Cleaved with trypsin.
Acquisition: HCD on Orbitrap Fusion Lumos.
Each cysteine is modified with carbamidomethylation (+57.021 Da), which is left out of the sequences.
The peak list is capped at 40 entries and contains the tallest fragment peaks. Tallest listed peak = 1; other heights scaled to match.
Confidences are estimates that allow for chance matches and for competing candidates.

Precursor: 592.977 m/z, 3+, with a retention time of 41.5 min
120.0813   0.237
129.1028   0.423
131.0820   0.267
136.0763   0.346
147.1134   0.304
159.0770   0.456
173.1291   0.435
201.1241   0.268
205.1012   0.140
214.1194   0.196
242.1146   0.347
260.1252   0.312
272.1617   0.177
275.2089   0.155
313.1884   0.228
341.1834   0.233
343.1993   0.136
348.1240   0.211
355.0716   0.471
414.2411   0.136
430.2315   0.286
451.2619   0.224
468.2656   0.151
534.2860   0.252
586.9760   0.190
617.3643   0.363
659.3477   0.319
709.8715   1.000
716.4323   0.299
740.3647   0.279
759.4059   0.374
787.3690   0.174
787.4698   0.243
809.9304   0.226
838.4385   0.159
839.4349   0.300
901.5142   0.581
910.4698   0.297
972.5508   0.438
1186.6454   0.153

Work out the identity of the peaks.
y1 +K 147.1134, y2 +K 275.2089, y5 +NEV 617.3643, y6 +V 716.4323, y7 +A 787.4698, y8 +N 901.5142, y8^2+ 451.2619, y9 +A 972.5508, y11 +DV 1186.6454, y12^2+ +M 659.3477, y13^2+ +T 709.8715, y14^2+ +V 759.4059, y15^2+ +T 809.9304, y16^2+ +G 838.4385, b2 +TG 159.0770, b3 +T 260.1252, y1-18 129.1028, b3-18 242.1146, b4-18 341.1834, b8-18 787.3690, a2 131.0820, precursor-18^3+ 586.9760, int. TV-28 173.1291, int. TV 201.1241, int. VN 214.1194, int. TMD 348.1240

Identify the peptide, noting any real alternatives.
TGTVTMDVANAVNEVKK
How sure: 99%

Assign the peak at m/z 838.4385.
The identity of the m/z 838.4385 peak is y16^2+: the last 16 residues (GTVTMDVANAVNEVKK), charge 2+.

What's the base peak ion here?
m/z 709.8715 is y13^2+: the last 13 residues (TMDVANAVNEVKK), charge 2+.

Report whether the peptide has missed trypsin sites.
1, on the C-terminal side of K16.

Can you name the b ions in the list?
b2 and b3.